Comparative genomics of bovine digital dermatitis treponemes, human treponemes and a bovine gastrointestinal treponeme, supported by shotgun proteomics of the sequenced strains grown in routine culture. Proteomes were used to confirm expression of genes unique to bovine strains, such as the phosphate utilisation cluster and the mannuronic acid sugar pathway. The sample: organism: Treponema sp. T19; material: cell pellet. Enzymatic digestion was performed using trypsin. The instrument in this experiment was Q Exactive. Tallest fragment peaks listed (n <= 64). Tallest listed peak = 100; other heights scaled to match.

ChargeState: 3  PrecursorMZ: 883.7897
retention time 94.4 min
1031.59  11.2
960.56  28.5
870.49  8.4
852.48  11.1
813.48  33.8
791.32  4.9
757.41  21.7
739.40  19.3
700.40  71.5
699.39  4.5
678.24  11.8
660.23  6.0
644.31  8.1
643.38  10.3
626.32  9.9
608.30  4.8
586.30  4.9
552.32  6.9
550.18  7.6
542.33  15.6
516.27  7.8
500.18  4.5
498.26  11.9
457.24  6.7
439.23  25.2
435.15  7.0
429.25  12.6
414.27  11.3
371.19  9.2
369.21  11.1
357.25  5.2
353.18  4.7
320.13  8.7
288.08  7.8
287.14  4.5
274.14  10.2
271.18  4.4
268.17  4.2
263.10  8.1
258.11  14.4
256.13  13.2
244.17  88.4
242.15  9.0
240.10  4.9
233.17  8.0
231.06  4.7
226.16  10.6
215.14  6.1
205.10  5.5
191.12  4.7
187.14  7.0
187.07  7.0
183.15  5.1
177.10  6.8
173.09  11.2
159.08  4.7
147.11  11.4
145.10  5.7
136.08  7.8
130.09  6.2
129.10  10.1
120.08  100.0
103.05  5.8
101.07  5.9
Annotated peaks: 147.11 = y1+, 244.17 = y2+, 357.25 = y3+, 414.27 = y4+, 542.33 = y6+, 643.38 = y7+, 700.40 = y8+, 813.48 = y9+, 960.56 = y10+, 1031.59 = y11+, 173.09 = b2+, 274.14 = b3+, 516.27 = b5+, 644.31 = b6+, 757.41 = b7+, 870.49 = b8+, 129.10 = y1-H2O+, 130.09 = y1-NH3+, 226.16 = y2-H2O+, 256.13 = b3-H2O+, 369.21 = b4-H2O+, 498.26 = b5-H2O+, 626.32 = b6-H2O+, 739.40 = b7-H2O+, 852.48 = b8-H2O+, 145.10 = a2+, 159.08 = internal GT, 177.10 = internal GF-CO, 187.07 = internal DA, 187.14 = internal TL-CO, 205.10 = internal GF, 215.14 = internal TL, 231.06 = internal DD, 240.10 = internal EQ-H2O, 242.15 = internal QL, 258.11 = internal EQ, 263.10 = internal FD, 268.17 = internal GLP, 287.14 = internal GTGA, 288.08 = internal DDG, 320.13 = internal DGF, 353.18 = internal LEQ-H2O, 371.19 = internal LEQ, 435.15 = internal DDGF, 101.07 = immonium Q, 120.08 = immonium F
Sequence: TATLEQLLQDDGFDAAFIGTGAGLPK
How sure: 0.99
Could also be: none close
PTMs: none; Formula: C118H185N29O40; Error: +5.2 ppm; Explained intensity: 84%; Cleavages seen: 16 of 25; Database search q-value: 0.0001; Protein: Glutamate synthase (NADPH), homotetrameric (HMPREF9195_00911, A0AA87TGR8); Residues the ladder does not order: T1-A2, L4-E5, Q9-A15, G21-A22